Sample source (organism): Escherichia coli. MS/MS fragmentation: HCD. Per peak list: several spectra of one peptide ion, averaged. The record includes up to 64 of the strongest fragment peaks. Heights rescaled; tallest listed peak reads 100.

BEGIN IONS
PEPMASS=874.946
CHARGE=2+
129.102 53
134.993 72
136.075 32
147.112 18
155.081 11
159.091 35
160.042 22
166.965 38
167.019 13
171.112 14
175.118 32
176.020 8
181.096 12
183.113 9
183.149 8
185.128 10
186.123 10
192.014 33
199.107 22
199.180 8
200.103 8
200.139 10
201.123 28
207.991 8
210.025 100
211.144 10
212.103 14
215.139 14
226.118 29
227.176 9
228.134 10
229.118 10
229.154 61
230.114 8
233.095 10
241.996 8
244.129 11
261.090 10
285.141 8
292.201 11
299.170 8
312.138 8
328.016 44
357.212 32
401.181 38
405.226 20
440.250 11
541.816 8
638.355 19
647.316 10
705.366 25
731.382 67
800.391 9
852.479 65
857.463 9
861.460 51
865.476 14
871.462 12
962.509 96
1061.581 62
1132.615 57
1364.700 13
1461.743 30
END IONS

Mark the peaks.
175.118	y(1)
405.226	y(3)
705.366	y(6)
861.460	y(8)
962.509	y(9)
1061.581	y(10)
1132.615	y(11)
1364.700	y(13)
1461.743	y(14)
731.382	y(14)^2+
129.102	a(2)
357.212	internal-VTGV
401.181	internal-PTMA

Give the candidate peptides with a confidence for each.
{"VGMPTMAVTGVGKDMVR": "very high, 99%"}

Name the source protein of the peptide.
3-hydroxy-5-phosphonooxypentane-2,4-dione thiolase (lsrF, P76143), residues 166 to 182.

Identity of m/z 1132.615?
m/z 1132.615 corresponds to y(11), i.e. the last 11 residues (AVTGVGKDMVR), charge 1+.